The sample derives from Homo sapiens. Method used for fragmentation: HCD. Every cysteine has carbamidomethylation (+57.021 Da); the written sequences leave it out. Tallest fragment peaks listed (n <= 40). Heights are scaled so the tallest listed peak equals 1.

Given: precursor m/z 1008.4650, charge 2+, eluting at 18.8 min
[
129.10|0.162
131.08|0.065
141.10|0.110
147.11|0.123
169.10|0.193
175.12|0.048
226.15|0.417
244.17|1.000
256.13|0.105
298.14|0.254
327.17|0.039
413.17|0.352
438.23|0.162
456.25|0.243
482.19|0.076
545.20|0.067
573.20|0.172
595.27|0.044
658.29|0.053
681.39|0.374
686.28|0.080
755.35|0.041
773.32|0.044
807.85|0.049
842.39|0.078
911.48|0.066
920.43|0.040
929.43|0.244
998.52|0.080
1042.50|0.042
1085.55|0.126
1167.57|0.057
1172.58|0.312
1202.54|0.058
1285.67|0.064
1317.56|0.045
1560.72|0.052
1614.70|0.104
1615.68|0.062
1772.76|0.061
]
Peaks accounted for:
- y1-H2O, 129.10
- a2, 131.08
- int AP-CO, 141.10
- y1, 147.11
- int AP, 169.10
- y2-H2O, 226.15
- y2, 244.17
- b3, 256.13
- int PAE, 298.14
- b4, 327.17
- int PAED, 413.17
- y4-H2O, 438.23
- y4, 456.25
- int PAEDC, 573.20
- y6, 681.39
- int PAEDCI, 686.28
- y8, 911.48
- y17-H2O++, 920.43
- y17++, 929.43
- y9, 998.52
- y10, 1085.55
- y11, 1172.58
- y12, 1285.67
- y14, 1560.72
- b17, 1772.76
First choice: SAPAEDCISSSTEPKPDPK 99%
Molecular formula: C83H134N22O34S
Calculated mass: 2014.9154 Da
Precursor error: +0.0 ppm
Bonds covered: 13 of 18
Source protein: Cytoskeleton-associated protein 5 (CKAP5, Q14008)
Residues: 1107-1125
Organism: Homo sapiens
Measured neutral mass: 2014.915 Da